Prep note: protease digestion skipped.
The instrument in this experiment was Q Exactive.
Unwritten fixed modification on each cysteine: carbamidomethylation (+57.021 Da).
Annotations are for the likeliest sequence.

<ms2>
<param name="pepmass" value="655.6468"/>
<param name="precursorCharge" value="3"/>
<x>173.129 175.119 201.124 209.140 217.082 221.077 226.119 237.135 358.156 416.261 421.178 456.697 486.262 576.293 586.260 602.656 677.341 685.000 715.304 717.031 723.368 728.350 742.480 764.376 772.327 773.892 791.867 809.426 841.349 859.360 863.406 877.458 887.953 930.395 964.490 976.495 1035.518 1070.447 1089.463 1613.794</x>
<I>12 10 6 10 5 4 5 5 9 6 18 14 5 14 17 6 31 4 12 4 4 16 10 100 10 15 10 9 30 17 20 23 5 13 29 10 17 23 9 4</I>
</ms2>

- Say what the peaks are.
  175.119 y1 | 416.261 y4 | 576.293 y5 | 677.341 y6 | 764.376 y7 | 877.458 y8 | 964.490 y9 | 1035.518 y10 | 237.135 b2 | 586.260 b5 | 715.304 b6 | 358.156 b6++ | 772.327 b7 | 859.360 b8 | 930.395 b9 | 791.867 y16-NH3++ | 841.349 b8-H2O | 421.178 b8-H2O++ | 456.697 b9-H2O++ | 1070.447 b11-H2O | 209.140 a2 | 173.129 internal-SI-CO | 201.124 internal-SI

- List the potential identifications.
  HVEGYEGSAASISTCAGLR - high

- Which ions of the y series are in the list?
  y1, y4, y5, y6, y7, y8, y9 and y10.

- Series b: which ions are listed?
  b2, b5, b6, b7, b8 and b9.

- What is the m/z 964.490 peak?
  The identity of the m/z 964.490 peak is y9: the last 9 residues (SISTCAGLR), charge 1+.